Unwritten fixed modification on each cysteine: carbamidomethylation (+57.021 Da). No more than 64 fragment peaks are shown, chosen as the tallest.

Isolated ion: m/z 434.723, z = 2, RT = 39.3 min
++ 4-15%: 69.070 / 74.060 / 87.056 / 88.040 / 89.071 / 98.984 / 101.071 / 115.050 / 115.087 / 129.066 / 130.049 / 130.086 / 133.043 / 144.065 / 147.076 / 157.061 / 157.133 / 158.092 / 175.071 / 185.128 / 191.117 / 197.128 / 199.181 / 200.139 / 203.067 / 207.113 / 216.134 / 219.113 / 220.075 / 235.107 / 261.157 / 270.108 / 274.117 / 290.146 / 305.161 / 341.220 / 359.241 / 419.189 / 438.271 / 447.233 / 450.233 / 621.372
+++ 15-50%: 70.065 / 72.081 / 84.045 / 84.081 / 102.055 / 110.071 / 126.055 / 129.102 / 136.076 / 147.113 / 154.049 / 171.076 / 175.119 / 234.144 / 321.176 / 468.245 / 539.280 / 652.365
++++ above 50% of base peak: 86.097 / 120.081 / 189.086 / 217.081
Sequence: SEIAFSSK - 0.99
Molecular formula: C38H61N9O14; Theoretical neutral mass: 867.4338 Da; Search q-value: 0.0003; Precursor neutral mass: 867.431 Da
Identified fragments:
imm L/I	86.10
a2	189.09
imm F	120.08
b2	217.08
y1-H2O	129.10
y5	539.28
imm K-NH3	84.08
y3	321.18
y6	652.37
y4	468.25
y2	234.14
y1	147.11
imm E-H2O	84.05
imm E	102.06
internal SS	175.07
internal AF-CO	191.12
y1-NH3	130.09
internal IA	185.13
internal IA-CO	157.13
internal AF	219.11
internal FS-CO	207.11
internal SS-H2O	157.06
internal SS-CO	147.08
y2-H2O	216.13
internal FS	235.11
y4-H2O	450.23

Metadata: The sample under study is from Mytilus edulis. Sample details: material: digestive gland mitochondria; extract: phosphoprotein enrichment; treatment: normoxic control. The peptides come from proteins digested with trypsin. Recorded on Q Exactive.